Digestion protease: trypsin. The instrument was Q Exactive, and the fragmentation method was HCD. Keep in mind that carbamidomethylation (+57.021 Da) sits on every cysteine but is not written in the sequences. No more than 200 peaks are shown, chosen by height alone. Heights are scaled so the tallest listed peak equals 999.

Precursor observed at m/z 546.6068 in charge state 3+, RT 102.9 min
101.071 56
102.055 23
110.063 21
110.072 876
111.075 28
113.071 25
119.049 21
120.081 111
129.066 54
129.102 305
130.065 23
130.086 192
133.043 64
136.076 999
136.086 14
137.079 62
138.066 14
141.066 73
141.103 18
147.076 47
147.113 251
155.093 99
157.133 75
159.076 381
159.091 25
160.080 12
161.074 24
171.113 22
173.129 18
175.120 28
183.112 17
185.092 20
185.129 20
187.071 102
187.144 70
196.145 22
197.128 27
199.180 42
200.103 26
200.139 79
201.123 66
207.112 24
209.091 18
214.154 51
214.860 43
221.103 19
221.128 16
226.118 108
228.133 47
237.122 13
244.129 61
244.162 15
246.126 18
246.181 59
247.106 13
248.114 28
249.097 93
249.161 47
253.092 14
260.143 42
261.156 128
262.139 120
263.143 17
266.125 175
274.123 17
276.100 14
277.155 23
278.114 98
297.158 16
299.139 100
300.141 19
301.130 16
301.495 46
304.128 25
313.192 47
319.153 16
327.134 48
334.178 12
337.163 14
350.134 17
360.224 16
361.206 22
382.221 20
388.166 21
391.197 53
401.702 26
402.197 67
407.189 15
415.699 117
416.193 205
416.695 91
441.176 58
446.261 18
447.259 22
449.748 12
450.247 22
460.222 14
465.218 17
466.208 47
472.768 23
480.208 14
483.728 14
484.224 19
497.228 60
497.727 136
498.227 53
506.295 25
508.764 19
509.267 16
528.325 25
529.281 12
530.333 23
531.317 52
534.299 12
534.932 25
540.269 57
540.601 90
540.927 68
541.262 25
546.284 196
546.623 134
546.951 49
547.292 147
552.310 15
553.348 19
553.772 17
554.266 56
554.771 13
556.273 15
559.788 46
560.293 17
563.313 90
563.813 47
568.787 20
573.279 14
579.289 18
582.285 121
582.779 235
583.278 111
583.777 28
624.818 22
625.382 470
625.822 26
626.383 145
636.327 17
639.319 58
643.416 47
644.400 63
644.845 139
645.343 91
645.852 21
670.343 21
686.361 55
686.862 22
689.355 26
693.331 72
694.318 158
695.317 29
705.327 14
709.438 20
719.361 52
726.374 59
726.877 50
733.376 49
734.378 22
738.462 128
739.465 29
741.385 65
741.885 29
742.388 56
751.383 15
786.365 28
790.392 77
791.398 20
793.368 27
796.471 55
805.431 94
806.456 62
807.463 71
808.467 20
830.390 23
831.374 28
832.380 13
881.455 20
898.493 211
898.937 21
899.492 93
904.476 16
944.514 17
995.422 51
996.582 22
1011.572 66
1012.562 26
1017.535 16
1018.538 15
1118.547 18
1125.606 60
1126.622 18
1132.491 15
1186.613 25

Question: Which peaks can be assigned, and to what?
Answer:
- 147.113: y1
- 244.162: y2
- 528.325: y4
- 625.382: y5
- 313.192: y5^2
- 738.462: y6
- 898.493: y7
- 449.748: y7^2
- 1011.572: y8
- 506.295: y8^2
- 563.313: y9^2
- 644.845: y10^2
- 726.374: y11^2
- 187.071: b2
- 350.134: b3
- 129.102: y1-H2O
- 130.086: y1-NH3
- 636.327: y10-NH3^2
- 995.422: b8-H2O
- 159.076: a2
- 540.601: parent-H2O^3
- 540.927: parent-NH3^3
- 382.221: int. PQR
- 388.166: int. NLC
- 391.197: int. YNL
- 441.176: int. YYN
- 101.071: immonium Q
- 133.043: immonium C(cam)
- 136.076: immonium Y
- 137.079: immonium Y M+1
- 160.080: a2 M+1
- 541.262: parent-NH3^3 M+1
- 563.813: y9^2 M+1
- 626.383: y5 M+1
- 645.343: y10^2 M+1
- 726.877: y11^2 M+1
- 739.465: y6 M+1
- 899.492: y7 M+1

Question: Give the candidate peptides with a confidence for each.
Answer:
1) DAYYNLCLPQRPK | very strong

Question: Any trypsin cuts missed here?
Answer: It has none.

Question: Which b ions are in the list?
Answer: b2 and b3.

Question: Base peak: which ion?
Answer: The peak at m/z 136.076 is immonium Y: the immonium ion of tyrosine.